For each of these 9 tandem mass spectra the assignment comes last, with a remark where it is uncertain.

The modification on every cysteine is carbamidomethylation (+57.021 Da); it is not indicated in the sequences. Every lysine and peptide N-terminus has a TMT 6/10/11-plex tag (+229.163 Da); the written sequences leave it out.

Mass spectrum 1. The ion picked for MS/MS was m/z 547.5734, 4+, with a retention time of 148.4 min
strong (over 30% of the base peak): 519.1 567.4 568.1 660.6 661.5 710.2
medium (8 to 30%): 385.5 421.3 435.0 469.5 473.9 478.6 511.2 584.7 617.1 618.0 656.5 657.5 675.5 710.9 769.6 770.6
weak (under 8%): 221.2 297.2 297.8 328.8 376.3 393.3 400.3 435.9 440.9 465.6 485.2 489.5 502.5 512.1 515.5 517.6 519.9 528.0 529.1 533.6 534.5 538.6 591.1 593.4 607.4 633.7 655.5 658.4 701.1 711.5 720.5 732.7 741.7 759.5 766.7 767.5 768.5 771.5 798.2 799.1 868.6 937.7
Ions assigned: 385.5 -> b5 2+, 473.9 -> y13 3+, 511.2 -> y9 2+ or y14 3+, 567.4 -> y10 2+, 584.7 -> b9 2+, 593.4 -> y5, 617.1 -> y11 2+, 656.5 -> b4, 657.5 -> b4 isotope, 660.6 -> y12 2+, 710.2 -> y13 2+, 769.6 -> b5, 770.6 -> b5 isotope, 868.6 -> b6
Suggested sequence: LAELLVSVLEQGLPPSHR, 0.90

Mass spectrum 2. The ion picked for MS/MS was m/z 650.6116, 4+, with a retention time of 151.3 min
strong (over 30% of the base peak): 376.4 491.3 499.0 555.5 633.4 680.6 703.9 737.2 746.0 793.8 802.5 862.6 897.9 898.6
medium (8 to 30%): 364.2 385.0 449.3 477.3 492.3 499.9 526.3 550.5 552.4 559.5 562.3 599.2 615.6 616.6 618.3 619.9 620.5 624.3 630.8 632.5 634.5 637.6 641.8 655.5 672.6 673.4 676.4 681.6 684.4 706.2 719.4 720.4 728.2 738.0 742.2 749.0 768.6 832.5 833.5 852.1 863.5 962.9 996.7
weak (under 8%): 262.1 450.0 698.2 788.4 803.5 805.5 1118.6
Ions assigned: 376.4 -> y1, 491.3 -> y2, 492.3 -> y2 isotope, 552.4 -> y8 2+, 562.3 -> y3, 619.9 -> b10 2+, 637.6 -> b5-H2O, 655.5 -> b5, 676.4 -> y4, 684.4 -> b11 2+, 746.0 -> y11 2+, 749.0 -> b12 2+, 768.6 -> b6, 788.4 -> y5-NH3, 802.5 -> y12 2+, 805.5 -> y5, 852.1 -> y13 2+, 862.6 -> b14 2+, 897.9 -> b15 2+ or b7, 962.9 -> b16 2+, 996.7 -> b8
Suggested sequence: VAIAALEVLEEENLAENADK, 0.99

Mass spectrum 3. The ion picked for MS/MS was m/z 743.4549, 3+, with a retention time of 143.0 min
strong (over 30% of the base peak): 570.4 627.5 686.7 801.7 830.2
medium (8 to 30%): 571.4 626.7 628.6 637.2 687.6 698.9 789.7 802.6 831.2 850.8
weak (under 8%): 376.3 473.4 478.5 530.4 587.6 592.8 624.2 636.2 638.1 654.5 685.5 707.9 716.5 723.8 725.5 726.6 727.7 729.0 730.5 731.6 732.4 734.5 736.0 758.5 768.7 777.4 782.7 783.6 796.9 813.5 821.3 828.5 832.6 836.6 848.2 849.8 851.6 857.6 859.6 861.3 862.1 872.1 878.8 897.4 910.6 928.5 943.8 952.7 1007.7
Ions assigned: 376.3 -> y1, 473.4 -> y2, 570.4 -> y3, 571.4 -> y3 isotope, 627.5 -> y4, 628.6 -> y4 isotope, 637.2 -> b10 2+, 686.7 -> b11 2+, 758.5 -> y5, 801.7 -> b13 2+, 830.2 -> b14 2+, 857.6 -> y6
Suggested sequence: TPLEPPPIVVVVMGPPK, 0.90

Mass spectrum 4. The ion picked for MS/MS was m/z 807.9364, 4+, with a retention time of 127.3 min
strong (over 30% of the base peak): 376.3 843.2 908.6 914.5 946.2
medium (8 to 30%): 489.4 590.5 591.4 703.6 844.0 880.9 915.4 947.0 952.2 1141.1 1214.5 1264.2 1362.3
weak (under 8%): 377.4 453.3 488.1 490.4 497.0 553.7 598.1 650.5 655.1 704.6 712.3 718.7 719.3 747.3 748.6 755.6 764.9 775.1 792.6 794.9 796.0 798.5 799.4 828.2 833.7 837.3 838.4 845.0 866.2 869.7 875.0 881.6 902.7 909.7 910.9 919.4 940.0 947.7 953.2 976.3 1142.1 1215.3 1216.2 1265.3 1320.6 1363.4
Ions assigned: 376.3 -> y1, 377.4 -> y1 isotope, 489.4 -> y2, 490.4 -> y2 isotope, 590.5 -> y3, 591.4 -> y3 isotope, 703.6 -> y4, 704.6 -> y4 isotope, 792.6 -> b6, 952.2 -> y15-H2O 2+, 1214.5 -> b21 2+
Suggested sequence: HTGPGLLSMANQGQNTNNSQFVITLK, 0.99

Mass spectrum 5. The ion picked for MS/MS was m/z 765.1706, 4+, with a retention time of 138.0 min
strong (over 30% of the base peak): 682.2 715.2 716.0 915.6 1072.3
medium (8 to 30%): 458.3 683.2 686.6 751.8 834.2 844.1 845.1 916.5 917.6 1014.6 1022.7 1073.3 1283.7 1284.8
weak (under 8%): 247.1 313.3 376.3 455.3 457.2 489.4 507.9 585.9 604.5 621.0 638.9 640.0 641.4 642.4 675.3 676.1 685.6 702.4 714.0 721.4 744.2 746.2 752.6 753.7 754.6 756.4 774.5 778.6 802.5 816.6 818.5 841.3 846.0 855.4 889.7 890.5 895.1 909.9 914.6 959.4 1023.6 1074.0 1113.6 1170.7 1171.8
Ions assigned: 376.3 -> y1, 458.3 -> y6 2+ or b7 2+, 489.4 -> y2, 507.9 -> y7 2+, 604.5 -> y3, 686.6 -> y8 2+, 714.0 -> b12 2+, 715.2 -> y15 3+ or b5, 774.5 -> a6, 802.5 -> b6, 816.6 -> y10 2+, 818.5 -> y5, 844.1 -> b14 2+, 845.1 -> y11 2+, 915.6 -> y6 or b7, 1014.6 -> y7, 1022.7 -> b15 2+, 1072.3 -> y15 2+ or b16 2+, 1113.6 -> a9
Suggested sequence: GDVDVSLPEVEGEMKVPDVDIK, 0.99

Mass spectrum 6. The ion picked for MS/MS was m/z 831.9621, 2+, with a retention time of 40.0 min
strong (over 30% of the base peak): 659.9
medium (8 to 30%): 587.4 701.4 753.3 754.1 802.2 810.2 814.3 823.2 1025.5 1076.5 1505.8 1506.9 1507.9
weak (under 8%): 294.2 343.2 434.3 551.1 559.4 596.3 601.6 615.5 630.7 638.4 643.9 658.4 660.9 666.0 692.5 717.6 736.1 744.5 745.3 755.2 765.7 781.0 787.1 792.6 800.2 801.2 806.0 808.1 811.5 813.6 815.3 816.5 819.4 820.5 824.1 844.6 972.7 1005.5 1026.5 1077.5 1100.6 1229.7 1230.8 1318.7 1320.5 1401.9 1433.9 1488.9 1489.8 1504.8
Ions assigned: 434.3 -> y4, 559.4 -> a1, 587.4 -> b1, 658.4 -> b2, 701.4 -> b9 2+, 816.5 -> a4, 819.4 -> y7, 820.5 -> y7 isotope, 823.2 -> prec-H2O 2+, 844.6 -> b4, 972.7 -> b5, 1005.5 -> y9, 1076.5 -> y10, 1077.5 -> y10 isotope, 1100.6 -> b6, 1229.7 -> b7, 1230.8 -> b7 isotope, 1401.9 -> b9, 1488.9 -> b10, 1489.8 -> b10 isotope
Suggested sequence: KAGEQQETASR, 0.99

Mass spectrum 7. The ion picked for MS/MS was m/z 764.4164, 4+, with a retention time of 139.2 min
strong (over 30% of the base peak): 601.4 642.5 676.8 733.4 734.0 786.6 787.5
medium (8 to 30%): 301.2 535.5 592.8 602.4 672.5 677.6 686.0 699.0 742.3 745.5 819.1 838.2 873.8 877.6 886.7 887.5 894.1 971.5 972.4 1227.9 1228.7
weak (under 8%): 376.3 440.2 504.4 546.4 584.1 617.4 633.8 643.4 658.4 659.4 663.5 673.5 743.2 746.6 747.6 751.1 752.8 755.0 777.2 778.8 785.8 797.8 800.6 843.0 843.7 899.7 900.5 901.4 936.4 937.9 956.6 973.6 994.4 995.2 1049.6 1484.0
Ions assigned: 301.2 -> a1 or y4 2+, 376.3 -> y1, 440.2 -> b2-H2O, 504.4 -> y3, 535.5 -> b8 2+, 592.8 -> b9 2+, 601.4 -> y4, 602.4 -> y4 isotope, 642.5 -> b10 2+, 658.4 -> b4, 672.5 -> y5, 733.4 -> b12-H2O 2+, 742.3 -> b12 2+, 745.5 -> b5, 746.6 -> b5 isotope, 786.6 -> y13 2+, 800.6 -> y6, 843.0 -> y14 2+, 877.6 -> y15-H2O 2+, 886.7 -> y15 2+, 956.6 -> b7, 1227.9 -> b21 2+, 1484.0 -> b12
Suggested sequence: VEVTSPNLDVSLPSMEVDIQAPGAK, 0.99

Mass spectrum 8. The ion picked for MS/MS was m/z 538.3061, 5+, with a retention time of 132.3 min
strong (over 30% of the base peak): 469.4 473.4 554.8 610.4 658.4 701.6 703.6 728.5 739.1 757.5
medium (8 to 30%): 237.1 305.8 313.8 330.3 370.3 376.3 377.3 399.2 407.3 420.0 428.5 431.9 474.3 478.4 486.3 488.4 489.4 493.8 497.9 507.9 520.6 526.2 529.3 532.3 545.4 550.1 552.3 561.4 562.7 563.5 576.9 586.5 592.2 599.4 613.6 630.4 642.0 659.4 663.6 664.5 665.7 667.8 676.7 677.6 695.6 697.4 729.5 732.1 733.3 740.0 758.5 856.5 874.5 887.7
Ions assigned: 376.3 -> y1, 473.4 -> y2, 474.3 -> y2 isotope, 561.4 -> b3, 586.5 -> y3, 610.4 -> b7 2+, 613.6 -> y9 2+, 642.0 -> y10 2+, 658.4 -> b4, 659.4 -> b4 isotope, 703.6 -> b9 2+, 732.1 -> b10 2+, 887.7 -> b13 2+
Suggested sequence: ISMPGFKGEGPDVDVNLPK, 0.99

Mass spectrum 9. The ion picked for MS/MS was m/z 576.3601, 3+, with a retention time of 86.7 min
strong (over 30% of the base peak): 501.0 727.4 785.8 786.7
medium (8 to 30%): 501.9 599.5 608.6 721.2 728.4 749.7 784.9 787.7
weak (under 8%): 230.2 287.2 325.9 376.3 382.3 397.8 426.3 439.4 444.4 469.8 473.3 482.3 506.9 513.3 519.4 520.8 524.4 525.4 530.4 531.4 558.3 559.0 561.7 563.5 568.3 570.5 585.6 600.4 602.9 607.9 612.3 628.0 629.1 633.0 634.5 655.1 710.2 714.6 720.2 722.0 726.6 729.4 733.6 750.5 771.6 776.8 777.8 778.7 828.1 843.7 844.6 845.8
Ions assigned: 287.2 -> b1, 376.3 -> y1, 473.3 -> y2, 501.0 -> y5 2+, 530.4 -> y3, 531.4 -> y3 isotope, 599.5 -> b7 2+, 607.9 -> y7 2+, 612.3 -> b4, 628.0 -> b8 2+, 721.2 -> y9 2+, 727.4 -> b5, 728.4 -> b5 isotope
Suggested sequence: GPEVDIKGPK, 0.50 / GPEVDLKGPK, 0.50
I/L variants: identical fragment masses.

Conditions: Taxon: Homo sapiens. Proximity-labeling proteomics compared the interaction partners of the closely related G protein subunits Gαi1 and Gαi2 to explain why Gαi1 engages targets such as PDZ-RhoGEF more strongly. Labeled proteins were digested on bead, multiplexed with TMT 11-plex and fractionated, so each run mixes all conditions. The digesting enzyme was trypsin. MS instrument: Orbitrap Fusion | fragmentation: CID. The fragment scans are low resolution (about ±0.5 m/z).